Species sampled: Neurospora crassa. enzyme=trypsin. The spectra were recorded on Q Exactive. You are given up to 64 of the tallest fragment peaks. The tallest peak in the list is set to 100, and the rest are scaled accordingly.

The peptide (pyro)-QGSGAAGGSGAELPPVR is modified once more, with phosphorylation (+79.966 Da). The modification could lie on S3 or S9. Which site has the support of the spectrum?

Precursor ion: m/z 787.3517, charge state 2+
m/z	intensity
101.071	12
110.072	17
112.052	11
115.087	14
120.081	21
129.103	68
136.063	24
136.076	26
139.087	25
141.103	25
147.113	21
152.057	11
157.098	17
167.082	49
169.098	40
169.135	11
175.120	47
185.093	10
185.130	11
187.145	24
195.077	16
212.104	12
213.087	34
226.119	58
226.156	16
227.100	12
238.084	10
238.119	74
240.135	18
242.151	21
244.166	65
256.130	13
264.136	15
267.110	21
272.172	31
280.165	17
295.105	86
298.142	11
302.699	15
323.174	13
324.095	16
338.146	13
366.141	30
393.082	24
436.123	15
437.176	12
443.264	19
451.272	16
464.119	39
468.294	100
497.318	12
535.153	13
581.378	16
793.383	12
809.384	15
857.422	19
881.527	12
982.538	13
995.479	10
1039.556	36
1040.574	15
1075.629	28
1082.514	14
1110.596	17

The modification is located at S3, i.e. (pyro)-QGS(ph)GAAGGSGAELPPVR. Fits S3, not S9: b4+ at 393.082, b5+ at 464.119 and y11+ at 1039.556.

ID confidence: 99%
Peak annotations:
mz,ion
101.071,immonium Q
175.120,y1+
238.084,b3-H3PO4+
295.105,b4-H3PO4+
366.141,b5-H3PO4+
393.082,b4+
436.123,a5+
437.176,b6-H3PO4+
451.272,y4-NH3+
464.119,b5+
468.294,y4+
535.153,b6+
581.378,y5+
982.538,y10+
1039.556,y11+
1110.596,y12+